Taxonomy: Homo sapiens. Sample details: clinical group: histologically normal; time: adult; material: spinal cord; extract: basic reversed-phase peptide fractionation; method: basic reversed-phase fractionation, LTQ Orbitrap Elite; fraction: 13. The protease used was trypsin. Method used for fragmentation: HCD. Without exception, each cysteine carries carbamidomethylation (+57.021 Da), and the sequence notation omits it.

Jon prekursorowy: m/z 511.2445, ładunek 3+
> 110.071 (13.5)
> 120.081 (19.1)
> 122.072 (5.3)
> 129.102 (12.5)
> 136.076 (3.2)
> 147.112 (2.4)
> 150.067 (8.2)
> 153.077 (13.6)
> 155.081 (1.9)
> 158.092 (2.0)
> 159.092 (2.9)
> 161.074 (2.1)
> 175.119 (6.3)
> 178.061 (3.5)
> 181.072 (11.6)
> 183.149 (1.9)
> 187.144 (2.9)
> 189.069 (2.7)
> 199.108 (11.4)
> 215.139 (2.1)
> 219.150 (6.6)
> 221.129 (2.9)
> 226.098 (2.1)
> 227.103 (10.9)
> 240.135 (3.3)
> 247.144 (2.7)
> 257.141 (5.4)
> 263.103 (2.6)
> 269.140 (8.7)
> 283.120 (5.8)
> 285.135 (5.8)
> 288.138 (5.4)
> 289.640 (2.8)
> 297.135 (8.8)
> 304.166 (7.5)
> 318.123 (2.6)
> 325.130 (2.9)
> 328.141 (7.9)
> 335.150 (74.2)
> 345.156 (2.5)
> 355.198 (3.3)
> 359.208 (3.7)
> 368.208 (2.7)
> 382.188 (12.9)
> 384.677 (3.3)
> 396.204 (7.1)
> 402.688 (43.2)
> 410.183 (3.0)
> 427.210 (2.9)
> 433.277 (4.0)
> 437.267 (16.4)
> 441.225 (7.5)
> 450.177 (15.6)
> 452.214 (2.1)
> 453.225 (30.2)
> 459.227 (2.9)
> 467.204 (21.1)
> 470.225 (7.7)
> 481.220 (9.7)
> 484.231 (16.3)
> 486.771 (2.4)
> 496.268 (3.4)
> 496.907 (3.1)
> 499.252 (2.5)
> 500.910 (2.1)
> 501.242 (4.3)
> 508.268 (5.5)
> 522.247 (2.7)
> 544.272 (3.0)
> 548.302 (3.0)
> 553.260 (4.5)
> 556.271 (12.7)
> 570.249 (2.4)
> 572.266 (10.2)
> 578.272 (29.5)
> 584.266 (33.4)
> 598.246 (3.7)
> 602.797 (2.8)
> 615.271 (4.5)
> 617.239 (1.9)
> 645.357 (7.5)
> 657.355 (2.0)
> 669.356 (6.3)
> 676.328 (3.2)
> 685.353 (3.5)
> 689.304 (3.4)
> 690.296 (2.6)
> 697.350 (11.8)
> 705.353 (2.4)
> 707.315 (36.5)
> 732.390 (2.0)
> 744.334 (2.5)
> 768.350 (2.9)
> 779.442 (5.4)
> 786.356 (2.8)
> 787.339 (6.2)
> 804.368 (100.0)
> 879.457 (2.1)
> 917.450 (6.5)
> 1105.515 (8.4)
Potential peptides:
1. (+43.01)-HFVGMLPEKDCR: 99%
Chemical formula: C65H102N20O19S2 | Calculated mass: 1530.7072 Da | Backbone bonds with an ion: 11 of 11 | From protein: Destrin (DSTN, P60981) | Residues: 70-81 | Precursor neutral mass: 1530.712 Da | Stretches of unproven order: none
Fragment assignments: y1 +R 175.119; y2 +C 335.150; y3 +D 450.177; y4 +K 578.272; y4²⁺ 289.640; y5 +E 707.315; y6 +P 804.368; y6²⁺ 402.688; y7 +L 917.450; y7²⁺ 459.227; y9 +GM 1105.515; y9²⁺ 553.260; y10²⁺ +V 602.797; y11²⁺ +F 676.328; b1 +(+43.01)-H 181.072; b2 +F 328.141; b3 +V 427.210; b4 +G 484.231; b5 +M 615.271; y1-NH3 158.092; y2-NH3 318.123; y5-H2O 689.304; y5-H2O²⁺ 345.156; y6-H2O 786.356; y6-NH3 787.339; a1 153.077; int(GM-CO) 161.074; int(GM) 189.069; int(PE-CO) 199.108; int(FV-CO) 219.150; int(PE) 227.103; int(FV) 247.144; int(VGM) 288.138; int(FVG) 304.166; int(PEK) 355.198; int(PEKD) 470.225; Imm-H 110.071; Imm-F 120.081